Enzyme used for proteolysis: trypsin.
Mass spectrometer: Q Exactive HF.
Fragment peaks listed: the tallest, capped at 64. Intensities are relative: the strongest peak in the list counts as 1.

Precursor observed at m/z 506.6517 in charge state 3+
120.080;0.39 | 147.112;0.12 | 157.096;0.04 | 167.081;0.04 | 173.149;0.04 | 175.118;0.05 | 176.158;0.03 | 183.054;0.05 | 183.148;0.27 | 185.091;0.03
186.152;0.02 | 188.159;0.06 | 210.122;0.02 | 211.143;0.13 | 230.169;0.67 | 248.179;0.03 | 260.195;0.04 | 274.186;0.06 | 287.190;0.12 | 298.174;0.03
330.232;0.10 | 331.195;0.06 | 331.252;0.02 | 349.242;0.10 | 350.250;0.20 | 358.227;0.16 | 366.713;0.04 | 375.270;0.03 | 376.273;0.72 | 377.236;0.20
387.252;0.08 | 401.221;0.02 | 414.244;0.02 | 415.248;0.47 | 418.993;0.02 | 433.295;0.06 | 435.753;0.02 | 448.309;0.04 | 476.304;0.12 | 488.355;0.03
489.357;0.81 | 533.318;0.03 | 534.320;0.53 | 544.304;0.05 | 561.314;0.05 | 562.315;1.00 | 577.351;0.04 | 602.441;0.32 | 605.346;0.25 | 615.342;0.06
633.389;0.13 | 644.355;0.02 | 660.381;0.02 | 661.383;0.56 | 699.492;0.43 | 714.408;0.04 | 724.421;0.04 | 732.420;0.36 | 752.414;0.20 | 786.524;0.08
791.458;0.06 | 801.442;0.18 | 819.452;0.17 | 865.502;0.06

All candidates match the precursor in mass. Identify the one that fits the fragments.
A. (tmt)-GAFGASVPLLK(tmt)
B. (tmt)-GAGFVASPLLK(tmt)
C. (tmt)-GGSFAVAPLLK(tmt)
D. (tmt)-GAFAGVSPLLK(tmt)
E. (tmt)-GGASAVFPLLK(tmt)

(tmt)-GAGFVASPLLK(tmt) (B).

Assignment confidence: firm
Interpreted peaks:
562.315,b4
489.357,y2
376.273,y1
230.169,intact tag
661.383,b5
534.320,a4
415.248,b3
699.492,y4
120.080,imm(F)
732.420,b6
602.441,y3
183.148,internal-PL-CO
350.250,y4++
801.442,b7-H2O
819.452,b7
358.227,b2
633.389,a5
211.143,internal-PL
287.190,b1
330.232,a2
387.252,a3
786.524,y5
791.458,a7
544.304,b4-H2O
167.081,internal-SP-H2O
714.408,b6-H2O
157.096,internal-SP-CO
185.091,internal-SP
298.174,internal-SPL